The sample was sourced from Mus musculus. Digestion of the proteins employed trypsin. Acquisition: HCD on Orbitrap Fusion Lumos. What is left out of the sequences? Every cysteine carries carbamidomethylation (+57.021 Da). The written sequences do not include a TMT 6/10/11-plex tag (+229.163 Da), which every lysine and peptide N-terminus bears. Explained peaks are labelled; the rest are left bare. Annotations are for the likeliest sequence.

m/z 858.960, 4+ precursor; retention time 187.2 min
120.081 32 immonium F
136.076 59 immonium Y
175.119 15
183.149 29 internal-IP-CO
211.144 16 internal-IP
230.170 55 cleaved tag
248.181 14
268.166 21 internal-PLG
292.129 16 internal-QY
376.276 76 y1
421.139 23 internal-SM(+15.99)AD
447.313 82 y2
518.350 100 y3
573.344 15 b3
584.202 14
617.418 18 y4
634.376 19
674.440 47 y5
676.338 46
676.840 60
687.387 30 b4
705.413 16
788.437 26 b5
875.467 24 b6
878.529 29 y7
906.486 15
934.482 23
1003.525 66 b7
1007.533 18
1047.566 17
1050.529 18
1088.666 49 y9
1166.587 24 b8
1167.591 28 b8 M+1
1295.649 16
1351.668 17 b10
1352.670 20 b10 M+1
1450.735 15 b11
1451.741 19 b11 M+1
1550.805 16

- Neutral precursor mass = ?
  The value is 3431.811 Da, the product of (m/z − 1.00728) and 4.

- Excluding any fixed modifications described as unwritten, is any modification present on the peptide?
  Yes - oxidation on M16.

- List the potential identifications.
  ITENTSQYQGVVVYSM(+15.99)ADIPLGFGVAAK
Confidence: 99%

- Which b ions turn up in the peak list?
  b3, b4, b5, b6, b7, b8, b10 and b11.

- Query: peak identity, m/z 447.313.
  For m/z 447.313, the assignment is y2: the last 2 residues (AK), charge 1+.